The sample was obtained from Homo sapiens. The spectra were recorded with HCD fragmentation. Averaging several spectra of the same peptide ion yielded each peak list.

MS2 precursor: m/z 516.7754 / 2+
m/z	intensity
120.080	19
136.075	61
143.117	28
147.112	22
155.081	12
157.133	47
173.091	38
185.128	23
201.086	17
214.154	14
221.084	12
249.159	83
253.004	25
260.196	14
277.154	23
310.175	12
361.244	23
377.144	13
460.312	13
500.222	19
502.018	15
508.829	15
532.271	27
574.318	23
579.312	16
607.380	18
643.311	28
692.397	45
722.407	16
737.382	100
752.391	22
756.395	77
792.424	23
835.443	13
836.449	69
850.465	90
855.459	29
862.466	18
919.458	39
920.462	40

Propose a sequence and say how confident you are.
IYLSM[Oxidation]VYK (prob. 0.99)

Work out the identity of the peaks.
ion	m/z
y1+	147.11
y2+	310.18
y5+	643.31
y6+	756.40
y7+	919.46
b2+	277.15
y5-CH4SO+	579.31
y6-CH4SO+	692.40
y7-CH4SO+	855.46
a2+	249.16
imm Y	136.08
y7+ isotope	920.46

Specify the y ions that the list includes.
y1, y2, y5, y6 and y7.

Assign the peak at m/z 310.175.
m/z 310.175 is y2+: the last 2 residues (YK), charge 1+.

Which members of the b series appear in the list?
b2.